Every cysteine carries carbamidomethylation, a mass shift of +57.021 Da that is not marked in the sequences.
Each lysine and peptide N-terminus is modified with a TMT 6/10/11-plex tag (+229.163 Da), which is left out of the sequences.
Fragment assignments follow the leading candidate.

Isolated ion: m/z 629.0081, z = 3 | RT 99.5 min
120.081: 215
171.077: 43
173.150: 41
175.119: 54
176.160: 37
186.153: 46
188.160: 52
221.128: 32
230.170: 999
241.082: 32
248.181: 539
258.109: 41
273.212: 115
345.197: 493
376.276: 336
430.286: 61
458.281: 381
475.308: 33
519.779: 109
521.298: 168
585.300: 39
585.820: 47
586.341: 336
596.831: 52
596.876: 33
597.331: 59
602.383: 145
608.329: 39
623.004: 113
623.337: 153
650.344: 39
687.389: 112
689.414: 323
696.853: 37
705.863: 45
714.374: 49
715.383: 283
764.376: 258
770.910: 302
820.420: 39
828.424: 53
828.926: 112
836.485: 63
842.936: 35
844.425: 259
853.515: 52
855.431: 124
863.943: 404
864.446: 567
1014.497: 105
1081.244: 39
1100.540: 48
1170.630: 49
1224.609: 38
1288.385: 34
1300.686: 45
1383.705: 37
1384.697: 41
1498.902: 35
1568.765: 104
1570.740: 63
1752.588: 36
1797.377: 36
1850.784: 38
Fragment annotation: tag ion at 230.170 | b1 at 345.197 | b2 at 458.281 | y1 at 376.276 | b3 at 586.341 | y4-NH3 at 689.414 | y11++ at 770.910 | b4 at 715.383 | b5 at 844.425 | immonium F at 120.081 | y7++ at 521.298 | prec-NH3+++ at 623.337 | y3-NH3 at 602.383 | prec-H2O+++ at 623.004 | a4 at 687.389 | b7-H2O at 1014.497 | y5-NH3 at 836.485 | a2 at 430.286 | y5 at 853.515 | y10++ at 714.374 | y8 at 1170.630 | y8++ at 585.820 | y10-NH3++ at 705.863 | int(QE) at 258.109 | y9++ at 650.344
Best hit: DIQEESTFSSRK, 99%
Mass error: +1.6 ppm; Share of listed intensity explained: 59%; Backbone bonds with an ion: 7 of 11; From protein: Leucine-rich PPR motif-containing protein, mitochondrial (LRPPRC, P42704); Residues: 67-78; Residues whose order the peaks leave open: S6-T7, F8-R11

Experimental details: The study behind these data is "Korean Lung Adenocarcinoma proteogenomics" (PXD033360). Source species: Homo sapiens. Recorded for this sample: material: lung tissue; clinical group: never-smoker lung adenocarcinoma without EGFR or ALK alteration; extract: tryptic peptides, high-pH reversed-phase fraction, global proteome; fraction: 3. Digestion protease: trypsin. The fragmentation method was HCD, and the measurements were made on Q Exactive.